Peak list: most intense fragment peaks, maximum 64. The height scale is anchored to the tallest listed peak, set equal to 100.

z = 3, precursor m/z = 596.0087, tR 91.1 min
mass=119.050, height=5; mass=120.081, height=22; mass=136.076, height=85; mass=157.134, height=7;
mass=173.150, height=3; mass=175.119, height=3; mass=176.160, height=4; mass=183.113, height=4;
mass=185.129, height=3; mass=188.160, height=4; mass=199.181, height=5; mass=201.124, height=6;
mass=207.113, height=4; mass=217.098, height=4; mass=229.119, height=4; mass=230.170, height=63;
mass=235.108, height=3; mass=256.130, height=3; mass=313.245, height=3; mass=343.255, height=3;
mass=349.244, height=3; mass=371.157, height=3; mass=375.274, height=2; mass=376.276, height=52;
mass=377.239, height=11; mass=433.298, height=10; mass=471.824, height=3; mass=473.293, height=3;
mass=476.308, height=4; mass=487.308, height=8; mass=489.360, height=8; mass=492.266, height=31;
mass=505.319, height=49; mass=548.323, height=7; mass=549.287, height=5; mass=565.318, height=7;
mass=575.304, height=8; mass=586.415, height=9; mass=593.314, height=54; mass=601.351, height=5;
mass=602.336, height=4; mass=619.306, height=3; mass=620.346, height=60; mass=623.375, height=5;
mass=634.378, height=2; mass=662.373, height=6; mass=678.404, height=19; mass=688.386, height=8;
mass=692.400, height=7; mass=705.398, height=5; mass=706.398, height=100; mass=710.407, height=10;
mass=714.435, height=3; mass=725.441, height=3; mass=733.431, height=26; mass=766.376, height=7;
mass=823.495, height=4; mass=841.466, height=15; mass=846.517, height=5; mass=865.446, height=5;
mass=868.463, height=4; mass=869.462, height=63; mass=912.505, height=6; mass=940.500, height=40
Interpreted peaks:
120.081: imm F
136.076: imm Y
157.134: AI-CO internal
185.129: AI internal
201.124: LD-CO internal
207.113: YA-CO internal
229.119: LD internal
230.170: whole tag
235.108: YA internal
349.244: a1
376.276: y1
377.239: b1
487.308: y2-H2O
492.266: b2
505.319: y2
565.318: a3
575.304: b3-H2O
593.314: b3
602.336: y3-H2O
620.346: y3
678.404: a4
688.386: b4-H2O
705.398: y10²⁺
706.398: b4
733.431: y4
841.466: a5
846.517: y5
869.462: b5
912.505: a6
940.500: b6
Putative IDs:
- [TMT6plex]-FDTLYAILDEK[TMT6plex] [99%]
Mods: a TMT 6/10/11-plex tag on the N-terminus and a TMT 6/10/11-plex tag on K11 | Elemental formula: C78[13C]8H134N14[15N]2O24 | Calculated mass: 1784.9966 Da | Matched intensity: 83% | Backbone bonds with an ion: 10 of 10 | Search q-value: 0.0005 | Source protein: E3 ubiquitin-protein ligase TRIM63 (Trim63, Q38HM4) | Neutral mass: 1785.004 Da

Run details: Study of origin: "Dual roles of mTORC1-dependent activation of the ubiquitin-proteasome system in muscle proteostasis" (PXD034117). The material is from Mus musculus. Experimental condition: material: skeletal muscle. Proteins were digested with trypsin. Run on Q Exactive HF.